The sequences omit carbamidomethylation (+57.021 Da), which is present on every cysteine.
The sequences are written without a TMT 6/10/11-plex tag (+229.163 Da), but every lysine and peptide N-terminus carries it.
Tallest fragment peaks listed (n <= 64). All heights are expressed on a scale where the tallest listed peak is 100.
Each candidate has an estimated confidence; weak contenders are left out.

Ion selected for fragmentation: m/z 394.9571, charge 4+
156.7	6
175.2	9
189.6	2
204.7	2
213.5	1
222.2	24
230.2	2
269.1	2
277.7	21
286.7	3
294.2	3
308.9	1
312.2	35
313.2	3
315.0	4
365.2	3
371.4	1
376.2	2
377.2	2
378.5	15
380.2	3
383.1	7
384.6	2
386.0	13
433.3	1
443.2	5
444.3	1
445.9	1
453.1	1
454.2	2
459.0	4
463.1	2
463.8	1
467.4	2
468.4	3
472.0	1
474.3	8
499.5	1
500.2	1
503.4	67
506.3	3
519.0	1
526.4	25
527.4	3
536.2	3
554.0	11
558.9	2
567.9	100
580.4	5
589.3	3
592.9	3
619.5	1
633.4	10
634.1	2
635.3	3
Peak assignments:
175.2 y1 +R
312.2 y2 +H
443.2 y3 +M
222.2 y3 2+
536.2 y8 2+
592.9 y9 2+ +L
506.3 b2 +YL
503.4 b6 2+
567.9 b7 2+ +E
633.4 b8 2+ +M
294.2 y2-H2O
365.2 a1
444.3 y3 isotope
Possible sequences:
1. YLERVDEMHR (prob. 99%)
Mods: only the fixed ones
Bond coverage: 6 of 9
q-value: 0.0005
From protein: Hydroxymethylglutaryl-CoA synthase, mitochondrial (Hmgcs2, P22791)
Measured neutral mass: 1575.799 Da
Cleavage: one end was not made by the enzyme
Residues whose order the peaks leave open: E3-D6

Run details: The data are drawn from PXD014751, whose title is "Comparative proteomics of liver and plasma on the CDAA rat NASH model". The analysed material came from Rattus norvegicus. The protease used was trypsin. Precursors were fragmented using CID; instrument: Orbitrap Fusion Lumos. Fragment m/z values are accurate only to about 0.5.